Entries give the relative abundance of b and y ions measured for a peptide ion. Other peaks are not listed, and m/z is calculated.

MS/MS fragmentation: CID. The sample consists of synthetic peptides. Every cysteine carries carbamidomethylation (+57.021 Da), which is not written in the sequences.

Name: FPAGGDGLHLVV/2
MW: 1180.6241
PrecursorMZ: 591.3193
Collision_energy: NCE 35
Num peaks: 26
217.155 3 y2
245.128 2 b2
316.166 1 b3
319.205 1 y6++
330.239 1 y3
373.187 1 b4
405.229 1 y8++
426.704 22 b9++
430.208 1 b5
467.298 2 y4
469.259 5 y10++
483.246 63 b10++
517.785 11 y11++
532.780 100 b11++
545.235 5 b6
602.257 1 b7
637.403 2 y6
715.341 1 b8
752.430 1 y7
809.452 1 y8
852.400 6 b9
866.473 3 y9
937.510 5 y10
965.484 5 b10
1034.563 1 y11
1064.552 1 b11

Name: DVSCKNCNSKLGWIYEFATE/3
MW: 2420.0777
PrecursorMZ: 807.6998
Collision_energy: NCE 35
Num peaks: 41
249.108 7 y2
302.135 5 b3
320.145 3 y3
462.165 1 b4
467.214 4 y4
533.208 1 b9++
590.260 1 b5
596.256 4 y5
597.255 5 b10++
653.798 11 b11++
682.308 4 b12++
704.303 3 b6
722.361 1 y12++
759.320 79 y6
775.348 23 b13++
831.890 31 b14++
859.398 1 y14++
864.334 2 b7
872.404 8 y7
913.422 20 b15++
916.420 2 y15++
977.943 59 b16++
978.377 59 b8
980.467 8 y16++
1051.477 47 b17++
1058.483 3 y8
1060.482 3 y17++
1065.409 4 b9
1086.996 100 b18++
1103.998 15 y18++
1115.504 3 y9
1137.520 48 b19++
1153.533 1 y19++
1193.504 1 b10
1228.589 3 y10
1306.588 1 b11
1356.683 1 y11
1363.609 1 b12
1443.715 1 y12
1549.689 1 b13
1557.758 1 y13

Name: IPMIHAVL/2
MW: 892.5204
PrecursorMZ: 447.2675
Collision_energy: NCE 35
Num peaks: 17
132.102 7 y1
211.144 6 b2
220.137 1 y4++
231.170 5 y2
302.207 2 y3
332.186 13 b6++
342.185 8 b3
342.199 8 y6++
381.720 52 b7++
390.725 100 y7++
455.269 3 b4
552.350 5 y5
592.328 4 b5
663.365 11 b6
683.391 15 y6
762.433 28 b7
780.444 19 y7

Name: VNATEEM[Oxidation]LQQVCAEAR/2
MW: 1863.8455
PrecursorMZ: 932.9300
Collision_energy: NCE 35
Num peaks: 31
285.156 1 b3
375.199 9 y3
386.203 1 b4
446.236 15 y4
481.230 1 y8++
515.246 4 b5
606.266 100 y5
611.289 1 y10++
644.289 4 b6
705.335 45 y6
740.332 1 y12++
790.856 15 y13++
791.324 15 b7
826.374 15 y14++
833.393 51 y7
883.396 10 y15++
904.408 34 b8
961.452 40 y8
1032.467 20 b9
1074.536 22 y9
1160.525 24 b10
1221.571 18 y10
1259.594 47 b11
1350.614 20 y11
1419.624 11 b12
1479.657 10 y12
1490.661 8 b13
1580.704 2 y13
1619.704 11 b14
1651.741 1 y14
1690.741 6 b15

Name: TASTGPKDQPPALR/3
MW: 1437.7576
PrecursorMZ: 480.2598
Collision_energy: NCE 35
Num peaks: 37
173.092 15 b2
175.119 1 y1
228.650 2 y4++
260.124 2 b3
277.176 28 y5++
288.203 1 y2
322.174 1 b7++
341.206 1 y6++
359.240 1 y3
361.172 1 b4
379.688 3 b8++
398.719 1 y7++
418.193 2 b5
443.717 14 b9++
456.293 23 y4
462.767 9 y8++
492.243 6 b10++
511.293 9 y9++
515.246 1 b6
539.804 16 y10++
540.770 13 b11++
553.346 25 y5
576.288 1 b12++
590.328 16 y11++
632.830 1 b13++
633.844 100 y12++
643.341 1 b7
669.362 4 y13++
681.404 2 y6
758.368 1 b8
796.431 1 y7
886.427 9 b9
924.526 1 y8
983.479 1 b10
1078.600 1 y10
1080.532 1 b11
1179.648 1 y11

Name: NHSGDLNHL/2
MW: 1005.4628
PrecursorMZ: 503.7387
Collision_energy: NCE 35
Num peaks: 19
252.109 72 b2
269.161 15 y2
306.161 1 y5++
312.640 1 b6++
339.141 12 b3
369.662 1 b7++
378.188 1 y7++
383.204 5 y3
396.163 1 b4
438.191 72 b8++
446.717 20 y8++
511.190 10 b5
611.315 3 y5
624.274 8 b6
668.336 41 y6
738.317 34 b7
755.368 100 y7
875.375 2 b8
892.427 1 y8

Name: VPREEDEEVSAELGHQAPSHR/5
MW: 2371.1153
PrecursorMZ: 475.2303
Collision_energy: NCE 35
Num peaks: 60
156.593 1 y2++
166.092 1 y4+++
175.119 3 y1
177.118 1 b3++
197.128 2 b2
200.109 1 y3++
248.635 8 y4++
278.144 6 y7+++
284.154 2 y5++
297.151 5 y8+++
306.161 4 b5++
312.178 8 y2
334.846 19 y9+++
348.183 11 y6++
353.230 6 b3
363.674 22 b6++
377.860 9 y10+++
399.210 10 y3
401.539 38 y11+++
416.712 17 y7++
428.196 28 b7++
430.550 100 y12+++
445.223 78 y8++
463.573 93 y13+++
482.272 3 b4
492.717 66 b8++
496.263 22 y4
501.765 73 y9++
542.251 36 b9++
549.601 3 y15+++
559.929 13 b15+++
566.286 78 y10++
567.300 25 y5
585.767 21 b10++
587.943 8 y16+++
601.805 65 y11++
602.615 18 b16+++
611.315 8 b5
621.286 4 b11++
626.294 11 b17+++
645.321 91 y12++
658.645 2 b18+++
673.972 5 y18+++
685.807 28 b12++
687.656 3 b19+++
694.855 18 y13++
695.358 18 y6
726.342 4 b6
733.342 7 b20+++
758.356 2 y20+++
759.376 7 y14++
823.898 1 y15++
832.417 1 y7
839.389 1 b15++
855.384 4 b7
903.419 1 b16++
984.427 14 b8
987.464 1 b18++
1083.495 2 b9
1170.527 1 b10

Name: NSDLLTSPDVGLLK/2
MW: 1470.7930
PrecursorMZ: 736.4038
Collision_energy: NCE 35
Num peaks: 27
202.082 1 b2
260.197 2 y2
317.109 7 b3
371.229 1 y7++
373.281 1 y3
430.193 25 b4
430.302 25 y4
529.371 11 y5
543.277 35 b5
578.353 1 y11++
635.866 1 y12++
644.325 24 b6
644.398 24 y6
679.382 1 y13++
731.357 1 b7
741.451 14 y7
828.410 61 b8
828.483 61 y8
929.530 100 y9
943.437 2 b9
1042.505 47 b10
1042.614 47 y10
1099.527 1 b11
1155.698 6 y11
1212.611 4 b12
1270.725 4 y12
1325.695 5 b13